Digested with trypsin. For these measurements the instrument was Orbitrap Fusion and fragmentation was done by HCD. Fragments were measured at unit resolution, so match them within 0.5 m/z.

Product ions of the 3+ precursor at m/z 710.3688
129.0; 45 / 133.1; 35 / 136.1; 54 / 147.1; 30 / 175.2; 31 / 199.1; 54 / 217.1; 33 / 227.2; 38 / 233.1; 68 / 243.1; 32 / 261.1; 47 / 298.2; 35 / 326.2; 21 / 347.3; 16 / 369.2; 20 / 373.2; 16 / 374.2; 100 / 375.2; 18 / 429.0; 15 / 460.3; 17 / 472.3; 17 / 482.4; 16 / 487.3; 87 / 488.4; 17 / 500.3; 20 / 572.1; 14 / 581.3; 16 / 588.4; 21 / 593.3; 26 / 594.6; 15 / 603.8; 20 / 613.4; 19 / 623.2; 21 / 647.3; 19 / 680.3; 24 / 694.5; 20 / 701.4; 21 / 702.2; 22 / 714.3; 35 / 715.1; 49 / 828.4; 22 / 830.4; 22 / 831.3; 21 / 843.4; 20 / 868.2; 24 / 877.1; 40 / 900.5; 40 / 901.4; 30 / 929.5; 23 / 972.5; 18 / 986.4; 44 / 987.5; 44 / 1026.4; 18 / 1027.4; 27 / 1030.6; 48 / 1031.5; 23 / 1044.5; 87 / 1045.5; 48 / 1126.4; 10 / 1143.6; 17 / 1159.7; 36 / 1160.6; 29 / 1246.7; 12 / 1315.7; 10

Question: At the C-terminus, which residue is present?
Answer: That is arginine (R).

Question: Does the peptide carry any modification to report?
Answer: No, none to report.

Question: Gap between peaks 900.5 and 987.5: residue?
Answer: The interval measures 87.0 and matches serine (S), residue mass 87.0.

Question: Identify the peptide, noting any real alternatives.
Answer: LLAALMEDEVGSGENLLGAAR
P(correct): 99%

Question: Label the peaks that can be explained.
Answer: 175.2 y1; 199.1 a2; 227.2 b2; 298.2 b3; 369.2 b4; 374.2 y4; 375.2 y4 isotope; 482.4 b5; 487.3 y5; 488.4 y5 isotope; 572.1 b11++ or y12++; 613.4 b6; 694.5 y14++; 714.3 y7; 843.4 y8; 900.5 y9; 986.4 b9; 987.5 y10; 1044.5 y11; 1045.5 y11 isotope; 1143.6 y12

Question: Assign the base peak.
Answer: Peak m/z 374.2 -> y4: the last 4 residues (GAAR), charge 1+.

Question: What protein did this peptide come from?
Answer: Talin-2 isoform X1 (LOC108712994, A0A8J1MTH5), residues 659 to 679; the same sequence is also encoded elsewhere (other genes: 1).

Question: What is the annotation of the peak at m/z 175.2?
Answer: The annotation at m/z 175.2 is y1, which stands for the last residue (R), charge 1+.

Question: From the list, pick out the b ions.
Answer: b2, b3, b4, b5, b6 and b9.